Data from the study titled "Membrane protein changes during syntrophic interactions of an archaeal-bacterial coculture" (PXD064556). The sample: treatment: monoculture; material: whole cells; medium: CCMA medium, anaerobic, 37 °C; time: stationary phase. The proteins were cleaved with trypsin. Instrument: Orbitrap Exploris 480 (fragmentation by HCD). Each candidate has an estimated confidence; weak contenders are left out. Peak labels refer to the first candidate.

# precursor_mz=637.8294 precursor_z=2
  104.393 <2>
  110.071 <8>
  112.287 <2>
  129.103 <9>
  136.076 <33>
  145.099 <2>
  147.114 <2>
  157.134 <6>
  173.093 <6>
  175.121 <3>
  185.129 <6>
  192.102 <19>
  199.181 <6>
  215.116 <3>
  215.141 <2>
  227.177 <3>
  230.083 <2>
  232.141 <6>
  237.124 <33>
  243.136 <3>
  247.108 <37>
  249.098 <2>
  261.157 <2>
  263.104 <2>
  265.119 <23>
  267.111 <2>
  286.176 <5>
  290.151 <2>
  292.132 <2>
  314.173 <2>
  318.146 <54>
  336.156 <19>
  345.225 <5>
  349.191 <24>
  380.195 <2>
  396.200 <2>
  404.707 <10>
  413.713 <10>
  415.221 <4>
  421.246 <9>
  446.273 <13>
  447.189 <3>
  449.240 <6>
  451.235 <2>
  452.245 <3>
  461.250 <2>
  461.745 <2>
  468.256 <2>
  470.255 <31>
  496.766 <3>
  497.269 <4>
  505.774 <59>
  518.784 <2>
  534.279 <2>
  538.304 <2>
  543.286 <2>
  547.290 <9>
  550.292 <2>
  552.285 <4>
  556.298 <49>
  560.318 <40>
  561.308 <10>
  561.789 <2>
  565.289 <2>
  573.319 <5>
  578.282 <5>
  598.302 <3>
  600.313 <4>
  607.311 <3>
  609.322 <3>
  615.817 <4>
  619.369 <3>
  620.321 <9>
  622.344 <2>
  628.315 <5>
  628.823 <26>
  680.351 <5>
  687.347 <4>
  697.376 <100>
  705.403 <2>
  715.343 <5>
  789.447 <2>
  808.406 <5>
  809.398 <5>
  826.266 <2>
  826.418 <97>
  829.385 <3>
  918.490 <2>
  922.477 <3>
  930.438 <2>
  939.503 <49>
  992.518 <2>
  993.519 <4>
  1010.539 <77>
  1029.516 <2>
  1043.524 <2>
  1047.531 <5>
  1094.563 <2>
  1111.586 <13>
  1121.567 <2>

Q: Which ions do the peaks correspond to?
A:
697.376 y6
826.418 y7
1010.539 y9
505.774 y9++
318.146 b3-H2O
556.298 y10++
939.503 y8
560.318 y5
247.108 b2-H2O
136.076 immonium Y
237.124 a2
470.255 y8++
628.823 prec-H2O++
349.191 y6++
265.119 b2
336.156 b3
1111.586 y10
446.273 y4
413.713 y7++
404.707 y7-H2O++
421.246 a4
547.290 y10-H2O++
110.071 immonium H
449.240 b4
157.134 int AL-CO
173.093 int TA
232.141 y2
185.129 int AL
808.406 y7-H2O
286.176 int TAL
345.225 y3
809.398 y7-NH3
578.282 b5
680.351 y6-NH3
715.343 b6
687.347 a6
993.519 y9-NH3
415.221 int TALE
600.313 b10++
497.269 y9-H2O++ iso1
496.766 y9-H2O++
829.385 b7
243.136 int LE
215.116 y2-NH3
922.477 y8-NH3
930.438 b8
543.286 y5-NH3
314.173 int ALE
461.250 y8-H2O++
267.111 int EH
145.099 int TA-CO
461.745 y8-NH3++
215.141 int TI
1043.524 b9
380.195 int LEH
550.292 a5
249.098 int EH-H2O
1094.563 y10-NH3

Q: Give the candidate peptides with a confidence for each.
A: YTALEHNTIRG (0.99)

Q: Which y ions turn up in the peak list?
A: y2, y3, y4, y5, y6, y7, y8, y9 and y10.

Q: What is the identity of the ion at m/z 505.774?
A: The m/z 505.774 peak is y9++, meaning the last 9 residues (ALEHNTIRG), charge 2+.

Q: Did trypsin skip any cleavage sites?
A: 1, namely after R10.